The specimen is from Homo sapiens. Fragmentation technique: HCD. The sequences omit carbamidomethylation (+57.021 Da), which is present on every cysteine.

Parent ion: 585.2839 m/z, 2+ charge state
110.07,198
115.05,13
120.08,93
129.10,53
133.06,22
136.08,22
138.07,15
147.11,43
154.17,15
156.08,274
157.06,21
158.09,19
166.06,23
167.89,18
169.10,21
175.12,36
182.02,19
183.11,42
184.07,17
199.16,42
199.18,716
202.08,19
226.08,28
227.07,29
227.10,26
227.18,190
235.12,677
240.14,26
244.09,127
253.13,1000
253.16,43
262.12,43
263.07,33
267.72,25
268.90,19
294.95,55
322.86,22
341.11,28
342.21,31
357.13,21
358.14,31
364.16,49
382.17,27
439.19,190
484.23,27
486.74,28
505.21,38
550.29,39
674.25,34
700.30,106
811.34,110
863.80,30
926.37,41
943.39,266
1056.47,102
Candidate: ILDQNFGEPH
Posterior probability: 0.99
Modifications: none; Elemental formula: C52H76N14O17; Calculated monoisotopic mass: 1168.5513 Da; Precursor mass error: +1.7 ppm; Explained intensity: 82%; Bond coverage: 8 of 9; Residues the ladder does not order: N5-F6
Peak labels: 253.13 (y2); 199.18 (a2); 235.12 (y2-H2O); 156.08 (y1); 943.39 (y8); 110.07 (imm H); 227.18 (b2); 439.19 (y4); 244.09 (DQ internal); 811.34 (y7-NH3); 700.30 (y6); 1056.47 (y9); 120.08 (imm F); 364.16 (y3-H2O); 262.12 (NF internal); 926.37 (y8-NH3); 505.21 (DQNF internal); 342.21 (b3); 358.14 (DQN internal); 382.17 (y3); 227.10 (EP internal); 138.07 (y1-H2O)